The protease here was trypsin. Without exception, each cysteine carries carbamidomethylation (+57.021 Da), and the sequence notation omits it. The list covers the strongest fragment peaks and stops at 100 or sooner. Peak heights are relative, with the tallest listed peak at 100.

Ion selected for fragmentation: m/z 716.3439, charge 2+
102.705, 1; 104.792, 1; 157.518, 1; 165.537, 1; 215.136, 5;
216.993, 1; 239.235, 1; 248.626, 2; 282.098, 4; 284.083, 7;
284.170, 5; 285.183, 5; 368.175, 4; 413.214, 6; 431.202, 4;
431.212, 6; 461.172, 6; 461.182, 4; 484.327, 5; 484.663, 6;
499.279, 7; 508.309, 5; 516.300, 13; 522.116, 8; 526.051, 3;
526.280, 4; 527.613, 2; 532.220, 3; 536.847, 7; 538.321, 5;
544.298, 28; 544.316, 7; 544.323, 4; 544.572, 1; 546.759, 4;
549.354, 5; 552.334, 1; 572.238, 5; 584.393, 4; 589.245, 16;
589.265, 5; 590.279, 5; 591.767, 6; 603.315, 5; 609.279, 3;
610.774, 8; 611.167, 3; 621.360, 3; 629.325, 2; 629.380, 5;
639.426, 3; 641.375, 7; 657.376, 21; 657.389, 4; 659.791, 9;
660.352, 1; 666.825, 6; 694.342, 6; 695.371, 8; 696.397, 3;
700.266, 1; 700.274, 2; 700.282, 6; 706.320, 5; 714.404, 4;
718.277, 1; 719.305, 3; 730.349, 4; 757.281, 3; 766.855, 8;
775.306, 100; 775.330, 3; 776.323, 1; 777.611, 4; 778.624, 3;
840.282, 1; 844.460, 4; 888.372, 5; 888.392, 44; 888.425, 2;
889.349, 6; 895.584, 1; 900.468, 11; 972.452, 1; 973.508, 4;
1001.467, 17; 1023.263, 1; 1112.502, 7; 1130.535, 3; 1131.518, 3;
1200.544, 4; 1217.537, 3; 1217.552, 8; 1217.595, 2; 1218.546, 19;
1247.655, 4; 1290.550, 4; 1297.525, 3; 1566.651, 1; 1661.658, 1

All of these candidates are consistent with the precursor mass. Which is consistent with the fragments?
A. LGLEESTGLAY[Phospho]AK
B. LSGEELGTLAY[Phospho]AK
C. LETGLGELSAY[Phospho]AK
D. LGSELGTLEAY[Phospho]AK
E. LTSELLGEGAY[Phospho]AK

Option E.

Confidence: very strong
Annotated peaks:
| m/z | ion |
|---|---|
| 215.136 | b2+ |
| 431.212 | b4+ |
| 461.182 | y3+ |
| 516.300 | a5+ |
| 526.280 | b5-H2O+ |
| 532.220 | y4+ |
| 544.298 | b5+ |
| 589.245 | y5+ |
| 609.279 | y11++ |
| 657.376 | b6+ |
| 659.791 | y12++ |
| 696.397 | b7-H2O+ |
| 700.274 | y6-H2O+ |
| 714.404 | b7+ |
| 718.277 | y6+ |
| 757.281 | y7-H2O+ |
| 775.306 | y7+ |
| 888.392 | y8+ |
| 900.468 | b9+ |
| 1001.467 | y9+ |
| 1112.502 | y10-H2O+ |
| 1130.535 | y10+ |
| 1217.552 | y11+ |